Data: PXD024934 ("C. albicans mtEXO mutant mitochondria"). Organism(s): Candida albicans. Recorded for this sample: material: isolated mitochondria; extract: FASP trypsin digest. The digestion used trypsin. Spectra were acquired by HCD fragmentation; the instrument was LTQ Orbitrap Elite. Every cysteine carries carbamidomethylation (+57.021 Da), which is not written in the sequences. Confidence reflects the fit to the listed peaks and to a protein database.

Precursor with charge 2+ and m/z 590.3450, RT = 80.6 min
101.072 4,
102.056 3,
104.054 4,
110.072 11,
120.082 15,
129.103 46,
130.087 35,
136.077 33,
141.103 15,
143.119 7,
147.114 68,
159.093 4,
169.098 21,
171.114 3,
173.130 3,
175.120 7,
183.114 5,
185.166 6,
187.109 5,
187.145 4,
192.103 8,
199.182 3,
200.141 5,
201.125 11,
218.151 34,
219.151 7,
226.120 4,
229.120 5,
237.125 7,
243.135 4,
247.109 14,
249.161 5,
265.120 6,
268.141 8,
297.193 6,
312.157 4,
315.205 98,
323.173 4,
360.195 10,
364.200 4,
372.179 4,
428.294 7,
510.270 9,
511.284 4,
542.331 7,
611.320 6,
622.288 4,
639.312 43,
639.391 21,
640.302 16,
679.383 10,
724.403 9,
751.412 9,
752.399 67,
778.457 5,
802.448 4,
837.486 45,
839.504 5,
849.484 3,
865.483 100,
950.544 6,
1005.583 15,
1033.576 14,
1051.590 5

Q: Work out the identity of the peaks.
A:
101.072	immonium Q
102.056	immonium E
129.103	y1-H2O
130.087	y1-NH3
141.103	internal-PA-CO
147.114	y1
169.098	internal-PA
200.141	y2-H2O
201.125	y2-NH3
218.151	y2
243.135	internal-LE
268.141	b2
297.193	y3-H2O
315.205	y3
364.200	b3-NH3
372.179	internal-LEE
428.294	y4
510.270	b4
611.320	a5
622.288	b5-NH3
639.312	b5
724.403	a6
752.399	b6
837.486	a7
865.483	b7
1005.583	a9
1033.576	b9

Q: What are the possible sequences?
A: (-17.03)-QRLEEILPAK
Confidence: secure
Alternatives: none